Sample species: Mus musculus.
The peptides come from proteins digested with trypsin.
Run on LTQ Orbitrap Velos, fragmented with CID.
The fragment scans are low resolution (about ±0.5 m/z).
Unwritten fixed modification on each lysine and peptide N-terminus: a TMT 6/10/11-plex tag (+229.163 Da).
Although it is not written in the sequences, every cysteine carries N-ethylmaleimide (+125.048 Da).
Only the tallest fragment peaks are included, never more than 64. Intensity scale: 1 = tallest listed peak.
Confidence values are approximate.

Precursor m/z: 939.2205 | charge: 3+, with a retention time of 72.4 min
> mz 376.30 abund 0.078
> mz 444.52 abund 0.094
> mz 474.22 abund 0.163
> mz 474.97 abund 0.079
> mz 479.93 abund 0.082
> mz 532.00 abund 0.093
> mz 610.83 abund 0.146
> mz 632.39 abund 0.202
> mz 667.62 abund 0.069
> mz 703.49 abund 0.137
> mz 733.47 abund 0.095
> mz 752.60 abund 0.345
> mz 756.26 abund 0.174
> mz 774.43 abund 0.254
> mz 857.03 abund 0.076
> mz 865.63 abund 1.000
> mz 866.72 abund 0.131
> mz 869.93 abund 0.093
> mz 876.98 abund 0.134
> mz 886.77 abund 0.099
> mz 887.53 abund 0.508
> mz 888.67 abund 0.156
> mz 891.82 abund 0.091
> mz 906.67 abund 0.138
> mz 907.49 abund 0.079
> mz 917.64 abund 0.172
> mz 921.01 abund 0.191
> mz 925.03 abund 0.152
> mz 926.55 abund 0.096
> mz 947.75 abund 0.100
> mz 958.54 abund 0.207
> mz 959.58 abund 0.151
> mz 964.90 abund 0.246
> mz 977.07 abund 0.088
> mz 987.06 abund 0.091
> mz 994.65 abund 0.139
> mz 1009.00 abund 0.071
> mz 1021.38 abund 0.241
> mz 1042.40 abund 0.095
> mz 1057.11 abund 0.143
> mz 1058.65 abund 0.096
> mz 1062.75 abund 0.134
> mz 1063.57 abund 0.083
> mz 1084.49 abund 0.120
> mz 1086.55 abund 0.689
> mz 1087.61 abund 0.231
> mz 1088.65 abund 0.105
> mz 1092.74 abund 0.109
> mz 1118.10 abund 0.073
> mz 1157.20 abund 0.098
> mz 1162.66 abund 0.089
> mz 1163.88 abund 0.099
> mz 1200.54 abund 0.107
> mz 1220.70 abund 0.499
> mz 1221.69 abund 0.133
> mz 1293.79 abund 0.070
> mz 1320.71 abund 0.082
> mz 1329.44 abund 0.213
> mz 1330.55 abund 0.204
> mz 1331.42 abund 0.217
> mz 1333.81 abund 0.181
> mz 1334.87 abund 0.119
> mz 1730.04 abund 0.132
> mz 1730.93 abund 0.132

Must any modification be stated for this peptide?
No modifications to list.

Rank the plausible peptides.
SVSEAALAQPEGLLGTDTLKK [99%]

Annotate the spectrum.
376.30 = y1; 479.93 = b8^2; 532.00 = y5^2; 632.39 = b4; 667.62 = y8^2; 703.49 = b5; 733.47 = y2; 752.60 = y10^2; 774.43 = b6; 865.63 = y12^2; 887.53 = b7; 888.67 = b7+i; 947.75 = y4; 958.54 = b8; 959.58 = b8+i; 1042.40 = b19^2; 1057.11 = y16^2; 1058.65 = a9; 1062.75 = y5; 1063.57 = y5+i; 1086.55 = b9; 1087.61 = b9+i; 1092.74 = y17^2; 1157.20 = y18^2; 1163.88 = y6; 1220.70 = y7 or b20^2; 1333.81 = y8; 1334.87 = y8+i; 1730.04 = y12; 1730.93 = y12+i